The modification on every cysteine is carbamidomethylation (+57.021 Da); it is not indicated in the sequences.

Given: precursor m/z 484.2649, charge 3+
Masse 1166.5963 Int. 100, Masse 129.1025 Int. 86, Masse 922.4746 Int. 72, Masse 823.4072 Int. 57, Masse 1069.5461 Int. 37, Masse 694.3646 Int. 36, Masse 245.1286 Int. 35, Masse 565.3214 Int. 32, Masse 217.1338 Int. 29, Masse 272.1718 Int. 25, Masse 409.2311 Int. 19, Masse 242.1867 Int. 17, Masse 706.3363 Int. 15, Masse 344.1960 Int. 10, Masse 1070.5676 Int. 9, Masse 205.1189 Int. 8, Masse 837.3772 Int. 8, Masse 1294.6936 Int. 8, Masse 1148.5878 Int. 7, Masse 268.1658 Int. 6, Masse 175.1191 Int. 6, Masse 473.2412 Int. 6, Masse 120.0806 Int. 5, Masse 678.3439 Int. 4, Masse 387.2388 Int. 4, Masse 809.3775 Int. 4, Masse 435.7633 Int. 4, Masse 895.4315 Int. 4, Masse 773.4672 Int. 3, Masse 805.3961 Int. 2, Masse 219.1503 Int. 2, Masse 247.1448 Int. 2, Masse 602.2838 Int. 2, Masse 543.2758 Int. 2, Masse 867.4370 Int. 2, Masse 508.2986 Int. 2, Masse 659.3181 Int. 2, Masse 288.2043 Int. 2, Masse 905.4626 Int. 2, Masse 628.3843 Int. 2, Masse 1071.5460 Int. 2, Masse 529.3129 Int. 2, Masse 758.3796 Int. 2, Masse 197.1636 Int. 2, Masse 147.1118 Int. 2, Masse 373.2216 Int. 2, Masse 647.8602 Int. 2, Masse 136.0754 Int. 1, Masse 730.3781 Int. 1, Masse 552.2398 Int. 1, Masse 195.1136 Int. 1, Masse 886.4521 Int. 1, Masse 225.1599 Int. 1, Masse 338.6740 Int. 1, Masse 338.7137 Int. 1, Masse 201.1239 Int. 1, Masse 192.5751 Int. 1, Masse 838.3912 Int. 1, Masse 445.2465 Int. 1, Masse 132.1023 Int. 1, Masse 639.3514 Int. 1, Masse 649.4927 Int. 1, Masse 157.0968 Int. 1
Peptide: [Carbamyl]-LKPFVEEGVHPR
Est. probability: 0.85
Molecular formula: C66H103N19O18 | Explained intensity: 84% | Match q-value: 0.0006 | Neutral mass: 1449.773 Da
Peak identities: {"1166.5963": "y10", "129.1025": "a1", "922.4746": "y8", "823.4072": "y7", "1069.5461": "y9", "694.3646": "y6", "245.1286": "int PF", "565.3214": "y5", "217.1338": "int PF-CO", "272.1718": "y2", "409.2311": "y3", "344.1960": "int PFV", "205.1189": "y3²⁺", "1294.6936": "y11", "1148.5878": "y10-H2O", "268.1658": "b2-NH3", "175.1191": "y1", "473.2412": "int PFVE", "120.0806": "imm F", "805.3961": "y7-H2O", "219.1503": "int FV-CO", "247.1448": "int FV", "602.2838": "int PFVEE", "508.2986": "y4", "628.3843": "b5", "529.3129": "b4", "373.2216": "int KPF", "157.0968": "b1"}

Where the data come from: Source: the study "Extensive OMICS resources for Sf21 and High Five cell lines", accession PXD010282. The study's record names Spodoptera frugiperda and Trichoplusia ni. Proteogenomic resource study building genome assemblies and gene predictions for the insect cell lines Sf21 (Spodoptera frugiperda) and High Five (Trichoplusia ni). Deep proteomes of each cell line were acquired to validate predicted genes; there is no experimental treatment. Conditions of this sample: strain: High Five; material: cells; extract: tryptic peptides, high pH reversed-phase prefractionated; method: MaxQuant Andromeda peak list, HCD FTMS. Cleavage enzyme: trypsin. Where isotope peaks gave a fragment's charge, it was converted to its singly charged m/z.